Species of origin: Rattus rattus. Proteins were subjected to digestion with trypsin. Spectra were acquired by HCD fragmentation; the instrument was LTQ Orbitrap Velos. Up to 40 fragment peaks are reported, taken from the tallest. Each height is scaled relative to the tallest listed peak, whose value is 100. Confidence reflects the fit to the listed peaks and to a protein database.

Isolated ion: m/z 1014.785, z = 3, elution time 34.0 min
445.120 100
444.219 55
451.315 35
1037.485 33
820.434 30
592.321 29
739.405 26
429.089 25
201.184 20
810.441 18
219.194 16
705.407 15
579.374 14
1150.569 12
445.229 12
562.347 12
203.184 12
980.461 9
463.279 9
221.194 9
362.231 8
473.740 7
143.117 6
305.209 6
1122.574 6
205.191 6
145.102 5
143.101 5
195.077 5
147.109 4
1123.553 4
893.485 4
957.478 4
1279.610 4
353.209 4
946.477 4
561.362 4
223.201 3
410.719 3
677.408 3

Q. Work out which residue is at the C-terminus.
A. Lysine, written K.

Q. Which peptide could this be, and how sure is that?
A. (+304.21)-GTELDC(+57.02)GIETDSGTDDDM(+15.99)AC(+57.02)QK(+304.21) (confidence 99%)

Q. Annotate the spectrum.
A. {"305.209": "tag ion", "362.231": "b1", "451.315": "y1", "463.279": "b2", "561.362": "y2-H2O", "562.347": "y2-NH3", "579.374": "y2", "592.321": "b3", "677.408": "a4", "705.407": "b4", "739.405": "y3", "810.441": "y4", "820.434": "b5", "893.485": "y5-CH4SO", "957.478": "y5", "980.461": "b6", "1037.485": "b7", "1122.574": "a8", "1150.569": "b8", "1279.610": "b9"}

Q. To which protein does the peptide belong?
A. Caspase-3 (Casp3, P55213, Rattus norvegicus), residues 165 to 186.

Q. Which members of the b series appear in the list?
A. b1, b2, b3, b4, b5, b6, b7, b8 and b9.

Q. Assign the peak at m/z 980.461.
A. What appears at m/z 980.461 is b6, namely the first 6 residues (GTELDC), charge 1+.